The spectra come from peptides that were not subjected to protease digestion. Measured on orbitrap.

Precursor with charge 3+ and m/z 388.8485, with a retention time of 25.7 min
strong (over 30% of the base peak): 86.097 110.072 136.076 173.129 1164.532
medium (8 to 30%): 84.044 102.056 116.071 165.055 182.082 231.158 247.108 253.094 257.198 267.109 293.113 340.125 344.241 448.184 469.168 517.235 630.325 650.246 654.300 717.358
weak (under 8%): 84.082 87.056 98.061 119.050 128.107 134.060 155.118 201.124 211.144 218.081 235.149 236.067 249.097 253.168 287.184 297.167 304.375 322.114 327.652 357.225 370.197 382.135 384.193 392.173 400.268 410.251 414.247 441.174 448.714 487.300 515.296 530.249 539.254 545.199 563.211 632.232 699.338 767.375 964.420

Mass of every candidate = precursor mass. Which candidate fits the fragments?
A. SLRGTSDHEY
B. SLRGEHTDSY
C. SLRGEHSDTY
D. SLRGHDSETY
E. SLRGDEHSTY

SLRGTSDHEY, choice A. Matches among the b and y ions: 11 for A, 7 for B, 8 for C, 6 for D and 6 for E.

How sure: almost certain
Fragment annotation: immonium E-H2O 84.044, immonium L/I 86.097, immonium E 102.056, immonium H 110.072, immonium Y 136.076, a(2) 173.129, y(1) 182.082, b(2) 201.124, internal HE-H2O 249.097, internal DH 253.094, internal HE 267.109, y(2)-H2O 293.113, internal SDH-H2O 322.114, internal SDH 340.125, b(3) 357.225, internal DHE 382.135, b(4) 414.247, internal TSDH 441.174, y(3) 448.184, internal SDHE 469.168, a(5) 487.300, b(5) 515.296, y(9)-H2O++ 530.249, y(9)++ 539.254, y(4)-H2O 545.199, y(4) 563.211, y(5)-H2O 632.232, y(5) 650.246, b(7)-H2O 699.338, b(7) 717.358, y(8) 964.420, precursor 1164.532